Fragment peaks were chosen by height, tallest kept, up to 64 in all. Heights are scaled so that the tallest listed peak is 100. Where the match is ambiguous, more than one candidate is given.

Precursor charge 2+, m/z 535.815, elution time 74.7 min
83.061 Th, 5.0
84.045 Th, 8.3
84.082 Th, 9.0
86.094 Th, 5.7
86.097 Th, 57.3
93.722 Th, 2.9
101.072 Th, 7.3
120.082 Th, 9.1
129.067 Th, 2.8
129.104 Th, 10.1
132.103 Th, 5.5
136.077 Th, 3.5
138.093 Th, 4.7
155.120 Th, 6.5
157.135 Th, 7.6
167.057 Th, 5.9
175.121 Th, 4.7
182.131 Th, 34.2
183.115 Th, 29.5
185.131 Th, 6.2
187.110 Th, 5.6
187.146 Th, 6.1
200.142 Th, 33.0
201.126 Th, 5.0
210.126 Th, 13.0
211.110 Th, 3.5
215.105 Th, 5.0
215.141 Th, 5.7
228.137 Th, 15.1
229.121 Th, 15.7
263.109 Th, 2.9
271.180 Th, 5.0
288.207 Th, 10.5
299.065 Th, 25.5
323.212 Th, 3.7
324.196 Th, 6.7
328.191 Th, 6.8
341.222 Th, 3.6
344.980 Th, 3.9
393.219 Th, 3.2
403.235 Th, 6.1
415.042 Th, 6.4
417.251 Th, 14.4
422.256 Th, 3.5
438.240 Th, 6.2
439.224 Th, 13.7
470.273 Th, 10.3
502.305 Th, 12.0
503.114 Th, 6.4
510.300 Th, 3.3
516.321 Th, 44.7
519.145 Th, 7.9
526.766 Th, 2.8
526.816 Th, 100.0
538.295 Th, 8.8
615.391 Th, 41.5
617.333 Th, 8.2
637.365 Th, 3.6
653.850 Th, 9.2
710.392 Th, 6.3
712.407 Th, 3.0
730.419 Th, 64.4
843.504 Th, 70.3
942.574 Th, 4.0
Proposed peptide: QVLDVVERL (confidence 99%)
Mods: none
Elemental formula: C47H83N13O15
Explained intensity: 69%
Protein: Laminin subunit beta-2 (LAMB2, P55268)
Taxon: Homo sapiens
Precursor neutral mass: 1069.615 Da
Annotation:
y1 +L 132.10
y2 +R 288.21
y3 +E 417.25
y4 +V 516.32
y5 +V 615.39
y6 +D 730.42
y7 +L 843.50
y7++ 422.26
y8 +V 942.57
b2 +QV 228.14
b3 +L 341.22
b8++ 470.27
y2-NH3 271.18
y6-H2O 712.41
b2-H2O 210.13
b2-NH3 211.11
b3-H2O 323.21
b3-NH3 324.20
b4-H2O 438.24
b4-NH3 439.22
b5-NH3 538.30
b6-NH3 637.37
a1 101.07
a2 200.14
prec-H2O++ 526.82
internal-DV-CO 187.11
internal-LD-CO 201.13
internal-DV 215.11
internal-LD 229.12
internal-VLD 328.19
E-H2O immonium 84.05
L/I immonium 86.10

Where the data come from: The sample was sourced from Homo sapiens. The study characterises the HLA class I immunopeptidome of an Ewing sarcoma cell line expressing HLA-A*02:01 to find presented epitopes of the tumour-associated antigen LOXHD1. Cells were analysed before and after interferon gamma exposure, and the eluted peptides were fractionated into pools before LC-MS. The sample: run type: fraction series; strain: SK-N-MC expressing HLA-A*02:01; material: cells; health: Ewing sarcoma; treatment: interferon gamma; dose: 100 IU/mL; time: 24 h; extract: HLA class I peptides (bb7.2 immunoprecipitation); fraction: 4. The peptides under study were measured in the absence of a protease digestion step. Fragment spectra were generated by HCD and measured on Orbitrap Fusion.